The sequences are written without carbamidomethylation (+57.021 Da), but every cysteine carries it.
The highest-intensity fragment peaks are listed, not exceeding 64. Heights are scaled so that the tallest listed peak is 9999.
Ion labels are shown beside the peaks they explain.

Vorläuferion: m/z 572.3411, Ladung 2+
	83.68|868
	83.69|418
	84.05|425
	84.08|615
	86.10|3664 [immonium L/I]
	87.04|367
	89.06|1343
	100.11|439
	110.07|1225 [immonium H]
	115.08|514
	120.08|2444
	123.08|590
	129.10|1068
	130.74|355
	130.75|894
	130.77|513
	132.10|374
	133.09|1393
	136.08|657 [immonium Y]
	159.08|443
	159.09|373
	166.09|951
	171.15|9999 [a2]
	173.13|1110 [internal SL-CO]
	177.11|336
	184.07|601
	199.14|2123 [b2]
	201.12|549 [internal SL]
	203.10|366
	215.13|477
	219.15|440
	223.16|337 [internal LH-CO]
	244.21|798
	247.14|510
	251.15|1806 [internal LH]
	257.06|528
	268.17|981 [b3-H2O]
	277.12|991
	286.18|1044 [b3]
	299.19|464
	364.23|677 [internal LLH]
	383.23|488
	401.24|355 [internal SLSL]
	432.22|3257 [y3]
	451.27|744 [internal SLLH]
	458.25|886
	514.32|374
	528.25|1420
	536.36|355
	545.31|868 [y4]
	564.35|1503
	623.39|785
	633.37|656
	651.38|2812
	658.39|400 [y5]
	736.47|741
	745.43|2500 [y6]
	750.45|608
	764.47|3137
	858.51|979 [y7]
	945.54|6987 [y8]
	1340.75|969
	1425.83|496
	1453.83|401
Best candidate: VVSLSLLHLY
Confidence: 99%
Formula: C55H90N12O14
Intensity explained: 53%
Cleavages seen: 6 of 9
Protein match: Signal transducer CD24 (CD24, P25063)
Location: 70-79
Species: Homo sapiens
Residues whose order the peaks leave open: H8-Y10

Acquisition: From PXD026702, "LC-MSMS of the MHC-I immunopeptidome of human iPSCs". Sample origin: Homo sapiens. Experimental condition: strain: Fibro-iPSC; material: cells; treatment: untreated; extract: MHC class I immunoprecipitation (W6/32). Enzyme field: none; sample not digested. The experiment used Q Exactive HF as its mass spectrometer.